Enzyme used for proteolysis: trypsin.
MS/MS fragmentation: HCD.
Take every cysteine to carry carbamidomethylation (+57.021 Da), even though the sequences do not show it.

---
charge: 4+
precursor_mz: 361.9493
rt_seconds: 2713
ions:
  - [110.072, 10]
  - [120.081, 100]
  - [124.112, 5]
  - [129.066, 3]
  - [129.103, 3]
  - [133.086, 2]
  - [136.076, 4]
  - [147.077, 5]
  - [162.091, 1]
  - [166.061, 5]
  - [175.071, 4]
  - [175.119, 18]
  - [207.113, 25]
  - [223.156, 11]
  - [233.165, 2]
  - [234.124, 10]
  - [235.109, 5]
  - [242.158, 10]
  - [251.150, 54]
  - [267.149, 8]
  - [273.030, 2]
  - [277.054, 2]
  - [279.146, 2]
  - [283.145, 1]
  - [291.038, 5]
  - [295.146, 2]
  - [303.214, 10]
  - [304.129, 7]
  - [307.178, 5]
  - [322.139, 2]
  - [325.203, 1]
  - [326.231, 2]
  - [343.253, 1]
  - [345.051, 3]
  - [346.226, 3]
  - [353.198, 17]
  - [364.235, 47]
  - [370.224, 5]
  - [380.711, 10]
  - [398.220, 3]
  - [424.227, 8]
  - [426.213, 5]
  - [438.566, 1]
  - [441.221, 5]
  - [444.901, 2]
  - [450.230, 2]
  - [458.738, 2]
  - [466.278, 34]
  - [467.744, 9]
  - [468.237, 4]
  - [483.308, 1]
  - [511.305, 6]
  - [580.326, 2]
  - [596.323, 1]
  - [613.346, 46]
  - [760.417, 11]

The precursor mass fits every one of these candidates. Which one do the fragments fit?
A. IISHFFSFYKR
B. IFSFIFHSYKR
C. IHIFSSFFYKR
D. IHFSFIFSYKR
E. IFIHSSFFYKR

Answer: C

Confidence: 99%
Assignments:
110.07  H immonium
120.08  F immonium
136.08  Y immonium
147.08  int SS-CO
175.07  int SS
175.12  y1
207.11  int FS-CO
223.16  a2
235.11  int FS
251.15  b2
267.15  int FF-CO
295.15  int FF
303.21  y2
304.13  int FSS-H2O
307.18  y4²⁺
322.14  int FSS
346.23  b3-H2O
364.24  b3
380.71  y5²⁺
398.22  int HIF
424.23  y6²⁺
458.74  y7-H2O²⁺
466.28  y3
467.74  y7²⁺
483.31  a4
511.31  b4
580.33  b5-H2O
596.32  y4-NH3
613.35  y4
760.42  y5